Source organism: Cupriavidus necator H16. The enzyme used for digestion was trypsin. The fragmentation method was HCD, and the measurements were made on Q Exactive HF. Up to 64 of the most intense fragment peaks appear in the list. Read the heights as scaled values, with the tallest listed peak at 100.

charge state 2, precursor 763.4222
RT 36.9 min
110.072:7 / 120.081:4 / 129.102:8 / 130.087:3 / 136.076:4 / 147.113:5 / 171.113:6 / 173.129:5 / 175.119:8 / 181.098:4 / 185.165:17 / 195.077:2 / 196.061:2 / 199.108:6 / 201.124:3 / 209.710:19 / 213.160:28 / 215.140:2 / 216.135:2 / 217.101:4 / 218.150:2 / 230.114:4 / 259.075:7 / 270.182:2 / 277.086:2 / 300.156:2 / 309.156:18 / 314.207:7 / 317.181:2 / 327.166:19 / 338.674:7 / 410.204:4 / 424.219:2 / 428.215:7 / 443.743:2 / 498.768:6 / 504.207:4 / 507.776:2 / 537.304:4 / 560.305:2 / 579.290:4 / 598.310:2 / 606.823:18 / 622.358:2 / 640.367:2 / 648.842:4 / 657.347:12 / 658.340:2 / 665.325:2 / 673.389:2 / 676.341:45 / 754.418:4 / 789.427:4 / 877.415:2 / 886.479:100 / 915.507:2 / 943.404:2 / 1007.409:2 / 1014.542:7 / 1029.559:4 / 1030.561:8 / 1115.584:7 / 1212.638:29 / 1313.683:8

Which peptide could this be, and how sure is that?
VITPTQPLPPGSYR, near certain

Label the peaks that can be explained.
mz,ion
175.119,y1
579.290,y5
676.341,y6
789.427,y7
886.479,y8
443.743,y8 2+
1014.542,y9
507.776,y9 2+
1115.584,y10
1212.638,y11
606.823,y11 2+
1313.683,y12
657.347,y12 2+
213.160,b2
314.207,b3
640.367,b6
498.768,y9-H2O 2+
598.310,y11-NH3 2+
622.358,b6-H2O
185.165,a2
754.418,parent-H2O 2+
171.113,int. TP-CO
181.098,int. TP-H2O
199.108,int. TP
215.140,int. IT
230.114,int. TQ
300.156,int. TPT
309.156,int. PTQ-H2O
327.166,int. PTQ
424.219,int. PTQP
428.215,int. TPTQ
537.304,int. PTQPL
136.076,Imm-Y

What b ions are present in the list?
b2, b3 and b6.